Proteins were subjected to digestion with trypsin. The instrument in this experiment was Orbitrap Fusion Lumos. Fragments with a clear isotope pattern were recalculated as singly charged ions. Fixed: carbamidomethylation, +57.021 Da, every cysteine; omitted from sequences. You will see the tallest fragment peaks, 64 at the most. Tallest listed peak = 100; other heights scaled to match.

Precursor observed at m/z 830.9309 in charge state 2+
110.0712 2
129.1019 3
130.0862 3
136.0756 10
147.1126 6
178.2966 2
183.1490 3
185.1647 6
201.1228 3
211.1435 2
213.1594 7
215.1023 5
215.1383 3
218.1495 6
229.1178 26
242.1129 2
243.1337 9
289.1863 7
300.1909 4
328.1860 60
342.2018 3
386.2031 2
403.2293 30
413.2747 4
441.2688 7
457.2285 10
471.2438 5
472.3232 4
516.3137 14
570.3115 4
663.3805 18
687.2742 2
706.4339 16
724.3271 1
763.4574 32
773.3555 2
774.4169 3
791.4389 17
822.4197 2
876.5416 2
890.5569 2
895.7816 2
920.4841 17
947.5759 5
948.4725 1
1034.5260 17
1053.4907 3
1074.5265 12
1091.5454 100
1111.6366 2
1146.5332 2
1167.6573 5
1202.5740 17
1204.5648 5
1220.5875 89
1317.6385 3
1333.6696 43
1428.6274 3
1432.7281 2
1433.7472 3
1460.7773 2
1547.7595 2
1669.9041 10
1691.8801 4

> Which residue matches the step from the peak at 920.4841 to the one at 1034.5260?
The spacing comes out at 114.0419. That corresponds to asparagine (N), residue mass 114.0429.

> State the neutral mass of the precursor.
Mass (neutral) 1659.847 Da, computed as (m/z − 1.00728) × 2.

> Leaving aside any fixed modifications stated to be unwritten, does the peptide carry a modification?
None to report.

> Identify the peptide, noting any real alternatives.
IDVLEGNEQFINAAK 0.99

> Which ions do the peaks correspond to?
1091.5454 y10, 1220.5875 y11, 328.1860 b3, 1333.6696 y12, 403.2293 y4, 229.1178 b2, 663.3805 y6, 1202.5740 y11-H2O, 920.4841 y8, 1034.5260 y9, 791.4389 y7, 516.3137 y5, 1074.5265 y10-NH3, 457.2285 int DVLE, 243.1337 int LE, 289.1863 y3, 213.1594 int VL, 441.2688 b4, 147.1126 y1, 185.1647 int VL-CO, 218.1495 y2, 215.1023 int DV, 413.2747 a4, 570.3115 b5, 300.1909 a3, 201.1228 a2, 129.1019 y1-H2O, 215.1383 int LE-CO, 774.4169 y7-NH3, 130.0862 y1-NH3, 342.2018 int VLE, 1547.7595 y14, 386.2031 y4-NH3, 1432.7281 y13, 822.4197 precursor-NH3^2+